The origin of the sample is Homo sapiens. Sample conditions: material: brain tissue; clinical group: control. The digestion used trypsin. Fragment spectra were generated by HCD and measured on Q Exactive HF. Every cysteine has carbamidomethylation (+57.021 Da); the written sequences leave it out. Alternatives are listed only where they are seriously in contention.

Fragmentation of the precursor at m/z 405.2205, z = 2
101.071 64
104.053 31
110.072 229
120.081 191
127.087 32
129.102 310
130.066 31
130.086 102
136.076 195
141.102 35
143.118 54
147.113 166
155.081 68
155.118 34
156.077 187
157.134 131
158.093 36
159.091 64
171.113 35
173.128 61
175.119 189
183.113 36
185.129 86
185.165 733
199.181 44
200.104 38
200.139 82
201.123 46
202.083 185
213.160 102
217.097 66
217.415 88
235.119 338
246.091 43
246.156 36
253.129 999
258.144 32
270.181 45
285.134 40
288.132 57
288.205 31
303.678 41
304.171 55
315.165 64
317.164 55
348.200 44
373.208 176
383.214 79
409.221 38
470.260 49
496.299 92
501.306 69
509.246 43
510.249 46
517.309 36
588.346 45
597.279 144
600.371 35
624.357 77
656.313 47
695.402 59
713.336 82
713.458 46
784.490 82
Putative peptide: VIGMGVPH [very strong, 98%]
Formula: C36H60N10O9S | Calculated monoisotopic mass: 808.4265 Da | Precursor error: -0.1 ppm | Bond coverage: 5 of 7 | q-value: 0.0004 | Protein: Mitochondrial outer membrane protein SLC25A46 (SLC25A46, Q96AG3) | Taxon: Homo sapiens | Measured neutral mass: 808.426 Da | Cleavage: one end was not made by the enzyme
Assignments:
253.129  y2
185.165  a2
235.119  y2-H2O
110.072  imm(H)
156.077  y1
597.279  y6
213.160  b2
383.214  b4-H2O
270.181  b3
246.091  int GMG
409.221  y4
104.053  imm(M)